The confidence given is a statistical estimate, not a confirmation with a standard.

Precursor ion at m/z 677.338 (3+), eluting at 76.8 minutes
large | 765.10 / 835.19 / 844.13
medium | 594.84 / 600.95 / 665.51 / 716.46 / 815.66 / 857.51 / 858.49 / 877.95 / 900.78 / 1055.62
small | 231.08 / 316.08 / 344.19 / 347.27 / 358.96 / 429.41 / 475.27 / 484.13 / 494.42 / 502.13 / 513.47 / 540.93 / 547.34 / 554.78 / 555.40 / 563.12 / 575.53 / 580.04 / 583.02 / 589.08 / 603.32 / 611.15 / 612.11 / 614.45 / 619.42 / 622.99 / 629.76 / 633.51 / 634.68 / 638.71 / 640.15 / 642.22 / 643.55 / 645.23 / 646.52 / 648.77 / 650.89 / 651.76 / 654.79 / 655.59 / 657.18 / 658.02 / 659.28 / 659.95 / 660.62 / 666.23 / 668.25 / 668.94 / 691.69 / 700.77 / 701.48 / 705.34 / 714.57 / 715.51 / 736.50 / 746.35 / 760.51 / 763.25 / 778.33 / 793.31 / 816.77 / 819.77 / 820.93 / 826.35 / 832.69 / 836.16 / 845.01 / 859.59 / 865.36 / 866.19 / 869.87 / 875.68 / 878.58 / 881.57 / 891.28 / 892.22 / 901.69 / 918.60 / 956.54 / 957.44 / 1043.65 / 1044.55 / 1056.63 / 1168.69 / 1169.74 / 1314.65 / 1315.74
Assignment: DDIGTGAYIHDGVIQQATR (0.99)
Mods: none
Calculated mass: 2028.9865 Da
Matched intensity: 50%
Residues whose order the peaks leave open: G4-T5, A7-Y8, I9-H10, D11-V13, T18-R19
Fragment matches:
ion	m/z
y_3	347.27
y_4	475.27
y_5	603.32
y_6	716.46
y_11²⁺	619.42
y_13²⁺	736.50
y_14²⁺	765.10
y_16²⁺	844.13
y_17²⁺	900.78
y_17³⁺	600.95
b_3	344.19
b_5	502.13
b_10	1043.65
b_13	1314.65
b_13²⁺	658.02
b_14²⁺	714.57
b_17²⁺	877.95
y_16-H2O²⁺	835.19
y_17-H2O³⁺	594.84
y_7 or y_15²⁺	815.66
b_13 M+1	1315.74

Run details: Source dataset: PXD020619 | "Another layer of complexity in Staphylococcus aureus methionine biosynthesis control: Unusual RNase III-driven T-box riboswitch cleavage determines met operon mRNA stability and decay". Sample origin: Staphylococcus aureus subsp. aureus str. Newman. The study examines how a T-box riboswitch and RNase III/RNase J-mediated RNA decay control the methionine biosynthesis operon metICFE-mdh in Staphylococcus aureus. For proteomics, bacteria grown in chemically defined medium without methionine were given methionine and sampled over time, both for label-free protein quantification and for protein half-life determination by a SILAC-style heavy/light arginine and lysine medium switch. Digest: trypsin. Fragmentation was carried out by CID. Fragment masses are of low resolution, good to about 0.5 m/z.